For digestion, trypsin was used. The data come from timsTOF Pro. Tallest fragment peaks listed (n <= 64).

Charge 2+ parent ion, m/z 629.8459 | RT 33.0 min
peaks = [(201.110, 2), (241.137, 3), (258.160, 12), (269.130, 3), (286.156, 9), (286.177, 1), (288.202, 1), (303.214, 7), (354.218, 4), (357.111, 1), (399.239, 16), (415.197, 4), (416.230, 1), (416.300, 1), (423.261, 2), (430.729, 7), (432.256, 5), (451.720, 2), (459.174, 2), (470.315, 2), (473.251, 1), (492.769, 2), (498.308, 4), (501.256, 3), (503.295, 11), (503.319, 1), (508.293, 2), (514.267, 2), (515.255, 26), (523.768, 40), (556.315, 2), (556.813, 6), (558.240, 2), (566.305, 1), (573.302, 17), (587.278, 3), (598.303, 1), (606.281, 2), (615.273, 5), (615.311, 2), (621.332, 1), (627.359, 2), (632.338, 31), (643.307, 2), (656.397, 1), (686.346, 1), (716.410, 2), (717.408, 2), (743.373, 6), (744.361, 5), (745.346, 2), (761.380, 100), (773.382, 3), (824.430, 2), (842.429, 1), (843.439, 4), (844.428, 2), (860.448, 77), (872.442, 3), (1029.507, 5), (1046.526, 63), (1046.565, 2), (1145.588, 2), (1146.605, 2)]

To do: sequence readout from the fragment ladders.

Precursor: m/z 629.8459; charge: 2+; neutral mass: 1257.677 Da.

y ions read from the C-terminal end; the starting point is water plus a proton (19.018):
y2 303.214: +284.196 = a gap that could be K + R
y3 432.256: +129.042 = E
y4 503.295: +71.039 = A
y5 632.338: +129.043 = E
y6 761.380: +129.042 = E
y7 860.448: +99.068 = V
y8 1046.526: +186.078 = W
y9 1145.588: +99.062 = V
Gap from the last y ion to MH+: 113.10 = L/I

Series: b; read from: N-terminus; start: a proton (1.007):
b? 399.239: +398.232 = residues left unassigned
b? 498.308: +99.069 = V

Result: LVWVEEAE<gap 284.196>, incomplete where a mass is shown. Leu and Ile weigh the same, so both are written L.

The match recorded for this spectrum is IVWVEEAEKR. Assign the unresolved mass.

Gap 284.196 -> KR (284.196)
The peptide's calculated mass is 1257.672 Da.

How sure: 0.99
Interpreted peaks: 258.160 -> internal VW-28, 286.156 -> internal VW, 303.214 -> y2, 399.239 -> b3, 415.197 -> internal WVE, 430.729 -> y7^2+, 432.256 -> y3, 459.174 -> internal EEAE, 470.315 -> a4, 498.308 -> b4, 503.295 -> y4, 514.267 -> internal VWVE, 515.255 -> y8-17^2+, 523.768 -> y8^2+, 573.302 -> y9^2+, 615.311 -> y5-17, 621.332 -> p-17^2+, 632.338 -> y5, 743.373 -> y6-18, 744.361 -> y6-17, 761.380 -> y6, 842.429 -> y7-18, 860.448 -> y7, 1029.507 -> y8-17, 1046.526 -> y8, 1145.588 -> y9